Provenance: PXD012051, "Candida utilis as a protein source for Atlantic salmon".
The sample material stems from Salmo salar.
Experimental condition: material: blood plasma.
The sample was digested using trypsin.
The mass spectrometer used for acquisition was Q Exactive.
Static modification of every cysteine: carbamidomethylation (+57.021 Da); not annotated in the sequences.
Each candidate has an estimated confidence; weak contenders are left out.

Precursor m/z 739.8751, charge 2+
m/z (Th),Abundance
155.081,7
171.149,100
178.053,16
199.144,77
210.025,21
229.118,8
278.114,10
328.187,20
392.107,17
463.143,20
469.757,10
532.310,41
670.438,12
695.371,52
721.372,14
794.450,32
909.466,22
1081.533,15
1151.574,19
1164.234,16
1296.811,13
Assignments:
a2	171.15
b2	199.14
y6	695.37
y5	532.31
y7	794.45
y8	909.47
b3	328.19
y11	1151.57
VE internal	229.12
Call: VVEAGNDVYGNTIK
Conf.: probable
Next best: n/a
Modified residues: none
Explained intensity: 68%
Backbone bonds with an ion: 6 of 13
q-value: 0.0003
Species: Salmo salar
Observed mass: 1477.736 Da
Residues whose order the peaks leave open: A4-N6, G10-K14